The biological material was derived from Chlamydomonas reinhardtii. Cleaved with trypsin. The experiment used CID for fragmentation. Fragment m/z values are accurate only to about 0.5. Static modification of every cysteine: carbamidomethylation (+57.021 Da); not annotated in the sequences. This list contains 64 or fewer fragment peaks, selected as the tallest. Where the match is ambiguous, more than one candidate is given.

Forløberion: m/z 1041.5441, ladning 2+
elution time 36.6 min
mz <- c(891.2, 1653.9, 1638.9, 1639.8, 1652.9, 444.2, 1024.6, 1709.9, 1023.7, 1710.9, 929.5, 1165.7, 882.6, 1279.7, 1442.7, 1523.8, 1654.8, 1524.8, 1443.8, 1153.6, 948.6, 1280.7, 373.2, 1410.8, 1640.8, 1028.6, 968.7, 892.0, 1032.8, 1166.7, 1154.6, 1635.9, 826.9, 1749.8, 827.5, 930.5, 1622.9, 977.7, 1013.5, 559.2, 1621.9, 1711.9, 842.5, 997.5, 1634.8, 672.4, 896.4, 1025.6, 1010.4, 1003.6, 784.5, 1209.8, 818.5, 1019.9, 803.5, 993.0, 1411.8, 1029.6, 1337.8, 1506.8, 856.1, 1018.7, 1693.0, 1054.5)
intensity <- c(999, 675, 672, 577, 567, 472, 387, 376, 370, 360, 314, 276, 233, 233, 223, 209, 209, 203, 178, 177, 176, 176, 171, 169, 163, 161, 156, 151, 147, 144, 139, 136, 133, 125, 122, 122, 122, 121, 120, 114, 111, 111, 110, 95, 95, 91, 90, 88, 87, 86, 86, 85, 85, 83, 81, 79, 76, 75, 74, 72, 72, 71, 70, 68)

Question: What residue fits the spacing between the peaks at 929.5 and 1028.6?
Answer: The residue matching the gap of 99.1 is valine (V), residue mass 99.1.

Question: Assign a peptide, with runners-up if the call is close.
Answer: SVDKPIYNHVSGLIDAPEK
Certainty: 99%
Not ruled out: none close

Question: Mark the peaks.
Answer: [(373.2, "y3 +PEK"), (444.2, "y4 +A"), (559.2, "y5 +D"), (672.4, "y6 +I"), (842.5, "y8 +GL"), (929.5, "y9 +S"), (1028.6, "y10 +V"), (1165.7, "y11 +H"), (1279.7, "y12 +N"), (1442.7, "y13 +Y"), (1652.9, "y15 +PI"), (826.9, "y15^2+"), (891.2, "y16^2+ +K"), (948.6, "y17^2+ +D"), (803.5, "b7"), (1054.5, "b9 +NH"), (1153.6, "b10 +V"), (1410.8, "b13 +SGL"), (1523.8, "b14 +I"), (1638.9, "b15 +D"), (1709.9, "b16 +A"), (968.7, "b18^2+ +PE"), (1634.8, "y15-H2O"), (1635.9, "y15-NH3"), (1506.8, "b14-NH3"), (1621.9, "b15-NH3"), (1693.0, "b16-NH3"), (1032.8, "p-H2O^2+"), (930.5, "y9 iso1"), (1029.6, "y10 iso1"), (1154.6, "b10 iso1"), (1166.7, "y11 iso1"), (1280.7, "y12 iso1"), (1411.8, "b13 iso1"), (1443.8, "y13 iso1"), (1524.8, "b14 iso1"), (1622.9, "b15-NH3 iso1"), (1639.8, "b15 iso1"), (1653.9, "y15 iso1"), (1710.9, "b16 iso1")]

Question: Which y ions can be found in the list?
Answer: y3, y4, y5, y6, y8, y9, y10, y11, y12, y13, y15, y16 and y17.